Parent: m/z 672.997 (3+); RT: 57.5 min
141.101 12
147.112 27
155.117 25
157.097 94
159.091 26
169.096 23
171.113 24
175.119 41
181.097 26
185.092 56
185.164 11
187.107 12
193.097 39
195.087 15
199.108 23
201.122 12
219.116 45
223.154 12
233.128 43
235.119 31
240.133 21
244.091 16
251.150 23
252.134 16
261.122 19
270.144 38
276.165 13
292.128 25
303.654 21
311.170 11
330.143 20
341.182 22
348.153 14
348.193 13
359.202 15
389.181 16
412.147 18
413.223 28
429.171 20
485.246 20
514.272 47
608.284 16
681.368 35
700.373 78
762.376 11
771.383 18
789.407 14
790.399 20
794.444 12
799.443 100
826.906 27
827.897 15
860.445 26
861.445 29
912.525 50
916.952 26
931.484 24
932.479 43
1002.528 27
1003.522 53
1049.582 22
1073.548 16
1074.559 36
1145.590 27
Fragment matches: y1+ +R (175.119), y2+ +T (276.165), y3+ +H (413.223), y4+ +T (514.272), y5+ +K[+58.0055] (700.373), y6+ +V (799.443), y7+ +L (912.525), y8+ +H (1049.582), y12++ (771.383), y14++ +YQ (916.952), b2+ +SP (185.092), b3+ +Y (348.153), y12-H2O++ (762.376), y13-NH3++ (826.906), b3-H2O+ (330.143), a2+ (157.097), int(PYQ) (389.181)
Potential peptides:
1) SPYQEFTDHLVK[+58.0055]THTR (0.75)
2) other (0.25)

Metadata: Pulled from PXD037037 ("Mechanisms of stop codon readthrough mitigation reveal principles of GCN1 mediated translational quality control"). Species in the dataset: Caenorhabditis elegans and Homo sapiens. Proteins were digested with trypsin. Setup: Q Exactive HF, HCD.